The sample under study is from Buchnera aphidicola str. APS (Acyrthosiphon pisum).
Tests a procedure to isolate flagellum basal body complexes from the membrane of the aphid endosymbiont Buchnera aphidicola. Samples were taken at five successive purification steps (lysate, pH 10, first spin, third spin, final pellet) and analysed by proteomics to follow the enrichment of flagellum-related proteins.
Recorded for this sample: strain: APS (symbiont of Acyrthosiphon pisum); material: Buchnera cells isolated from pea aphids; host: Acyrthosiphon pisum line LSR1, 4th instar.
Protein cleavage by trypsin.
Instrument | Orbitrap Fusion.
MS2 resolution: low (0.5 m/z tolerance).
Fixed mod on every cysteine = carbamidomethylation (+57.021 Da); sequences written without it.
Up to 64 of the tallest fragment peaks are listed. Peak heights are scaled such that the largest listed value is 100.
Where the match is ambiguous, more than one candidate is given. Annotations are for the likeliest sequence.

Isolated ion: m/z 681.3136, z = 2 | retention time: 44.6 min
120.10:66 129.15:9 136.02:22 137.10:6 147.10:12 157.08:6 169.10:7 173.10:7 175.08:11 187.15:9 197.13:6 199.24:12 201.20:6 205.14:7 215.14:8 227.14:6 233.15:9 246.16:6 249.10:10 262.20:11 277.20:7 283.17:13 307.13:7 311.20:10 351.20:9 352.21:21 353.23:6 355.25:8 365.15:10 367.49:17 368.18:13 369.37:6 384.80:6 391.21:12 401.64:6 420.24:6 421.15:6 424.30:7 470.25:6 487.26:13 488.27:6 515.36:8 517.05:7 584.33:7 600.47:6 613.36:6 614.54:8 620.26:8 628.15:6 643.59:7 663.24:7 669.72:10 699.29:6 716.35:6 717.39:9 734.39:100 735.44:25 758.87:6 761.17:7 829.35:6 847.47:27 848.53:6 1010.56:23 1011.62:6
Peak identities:
m/z 175.08: y1
m/z 262.20: y2
m/z 391.21: y3
m/z 734.39: y6
m/z 847.47: y7
m/z 424.30: y7(2+)
m/z 1010.56: y8
m/z 205.14: b2
m/z 352.21: b3
m/z 515.36: b4
m/z 157.08: y1-H2O
m/z 620.26: y5-NH3
m/z 716.35: y6-H2O
m/z 717.39: y6-NH3
m/z 829.35: y7-H2O
m/z 187.15: b2-H2O
m/z 487.26: a4
m/z 136.02: imm Y
m/z 353.23: b3+i
m/z 735.44: y6+i
m/z 848.53: y7+i
m/z 1011.62: y8+i
Best match: FGFYLPMDESR - 0.99
Modified residues: none; Monoisotopic mass: 1360.6122 Da; Precursor error: +0.3 ppm; Share of listed intensity explained: 47%; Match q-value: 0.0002; Protein match: Histidine biosynthesis bifunctional protein HisB (hisB, P57203); Protein positions: 254-264; Measured neutral mass: 1360.613 Da; Order not fixed by the main ion series: F1-G2, P6-D8